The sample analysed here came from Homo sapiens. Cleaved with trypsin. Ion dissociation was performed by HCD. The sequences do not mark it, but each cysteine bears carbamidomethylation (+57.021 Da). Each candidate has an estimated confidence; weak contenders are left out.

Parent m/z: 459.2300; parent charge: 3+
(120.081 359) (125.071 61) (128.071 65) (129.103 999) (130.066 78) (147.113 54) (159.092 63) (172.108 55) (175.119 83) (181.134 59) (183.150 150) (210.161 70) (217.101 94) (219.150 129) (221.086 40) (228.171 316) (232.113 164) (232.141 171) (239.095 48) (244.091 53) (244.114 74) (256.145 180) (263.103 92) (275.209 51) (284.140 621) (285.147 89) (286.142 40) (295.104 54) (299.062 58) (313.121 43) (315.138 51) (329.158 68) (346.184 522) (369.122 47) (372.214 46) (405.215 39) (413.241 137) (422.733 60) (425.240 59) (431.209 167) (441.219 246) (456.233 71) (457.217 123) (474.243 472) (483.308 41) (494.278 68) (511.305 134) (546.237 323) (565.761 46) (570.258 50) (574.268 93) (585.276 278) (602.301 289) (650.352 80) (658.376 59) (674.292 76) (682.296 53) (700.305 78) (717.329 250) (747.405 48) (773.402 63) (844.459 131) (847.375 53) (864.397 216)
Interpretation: KVPWFDQQNGR at M+1
P(correct): 0.90
Lower-ranked matches: none
Monoisotopic mass: 1373.6840 Da; Protein: Histone H1.10 (H1-10, Q92522); Protein positions: 76-86; Protein's organism: Homo sapiens; Order taken from the database: K1-V2, P3-W4
Identified fragments:
(120.081 359)[imm F] (125.071 61)[unknown] (128.071 65)[unknown] (129.103 999)[unknown] (130.066 78)[unknown] (147.113 54)[unknown] (159.092 63)[imm W] (172.108 55)[unknown] (175.119 83)[y1] (181.134 59)[unknown] (183.150 150)[unknown] (210.161 70)[b2-H2O] (217.101 94)[unknown] (219.150 129)[unknown] (221.086 40)[unknown] (228.171 316)[b2] (232.113 164)[unknown] (232.141 171)[y2] (239.095 48)[unknown] (244.091 53)[unknown] (244.114 74)[unknown] (256.145 180)[int PW-CO] (263.103 92)[int FD] (275.209 51)[unknown] (284.140 621)[int PW] (285.147 89)[unknown] (286.142 40)[unknown] (295.104 54)[unknown] (299.062 58)[unknown] (313.121 43)[unknown] (315.138 51)[unknown] (329.158 68)[y3-NH3] (346.184 522)[y3] (369.122 47)[unknown] (372.214 46)[unknown] (405.215 39)[unknown] (413.241 137)[unknown] (422.733 60)[unknown] (425.240 59)[unknown] (431.209 167)[int PWF] (441.219 246)[unknown] (456.233 71)[y4-H2O] (457.217 123)[y4-NH3] (474.243 472)[y4] (483.308 41)[a4] (494.278 68)[b4-NH3] (511.305 134)[b4] (546.237 323)[int PWFD] (565.761 46)[y9-NH3 2+] (570.258 50)[unknown] (574.268 93)[y9 2+] (585.276 278)[y5-NH3] (602.301 289)[y5] (650.352 80)[unknown] (658.376 59)[b5] (674.292 76)[int PWFDQ] (682.296 53)[unknown] (700.305 78)[y6-NH3] (717.329 250)[y6] (747.405 48)[unknown] (773.402 63)[b6] (844.459 131)[unknown] (847.375 53)[y7-NH3] (864.397 216)[y7]